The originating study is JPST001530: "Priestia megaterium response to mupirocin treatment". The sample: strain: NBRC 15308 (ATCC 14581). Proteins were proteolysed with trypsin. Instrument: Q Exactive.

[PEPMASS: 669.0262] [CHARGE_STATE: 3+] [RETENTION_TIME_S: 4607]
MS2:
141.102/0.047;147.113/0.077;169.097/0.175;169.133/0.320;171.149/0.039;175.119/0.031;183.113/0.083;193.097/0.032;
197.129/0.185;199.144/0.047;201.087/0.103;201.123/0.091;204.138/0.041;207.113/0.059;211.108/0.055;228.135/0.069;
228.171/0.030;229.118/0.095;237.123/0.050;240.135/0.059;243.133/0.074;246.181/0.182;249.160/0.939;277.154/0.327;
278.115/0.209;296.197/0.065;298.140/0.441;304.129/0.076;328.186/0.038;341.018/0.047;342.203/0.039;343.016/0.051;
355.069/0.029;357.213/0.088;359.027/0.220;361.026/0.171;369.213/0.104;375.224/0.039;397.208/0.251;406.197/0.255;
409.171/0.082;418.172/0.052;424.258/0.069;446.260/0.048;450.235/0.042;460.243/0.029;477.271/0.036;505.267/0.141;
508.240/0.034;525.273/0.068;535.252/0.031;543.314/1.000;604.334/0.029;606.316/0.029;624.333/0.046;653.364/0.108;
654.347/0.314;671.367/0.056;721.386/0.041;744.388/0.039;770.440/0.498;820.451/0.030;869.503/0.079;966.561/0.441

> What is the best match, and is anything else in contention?
YIEVVGTYNPVVQPAEVK
Conf.: confident

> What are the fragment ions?
141.10 -> internal-PA-CO, 147.11 -> y1, 169.10 -> internal-PA, 169.13 -> internal-PV-CO, 171.15 -> internal-VV-CO, 197.13 -> internal-PV, 199.14 -> internal-VV, 201.09 -> internal-AE, 201.12 -> internal-EV-CO, 211.11 -> internal-EV-H2O, 228.14 -> internal-VQ, 228.17 -> y2-H2O, 229.12 -> internal-EV, 243.13 -> internal-IE, 246.18 -> y2, 249.16 -> a2, 277.15 -> b2, 278.12 -> internal-YN, 296.20 -> internal-PVV, 298.14 -> internal-PAE, 328.19 -> internal-EVV, 342.20 -> internal-IEV, 357.21 -> y3-H2O, 375.22 -> y3, 397.21 -> internal-PAEV, 406.20 -> b3, 424.26 -> internal-PVVQ, 446.26 -> y4, 477.27 -> a4, 505.27 -> b4, 543.31 -> y5, 604.33 -> b5, 653.36 -> y6-H2O, 654.35 -> y6-NH3, 671.37 -> y6, 744.39 -> b7-H2O, 770.44 -> y7, 869.50 -> y8, 966.56 -> y9

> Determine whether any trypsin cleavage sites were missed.
None present.

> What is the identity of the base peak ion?
The annotation at m/z 543.314 is y5, which stands for the last 5 residues (PAEVK), charge 1+.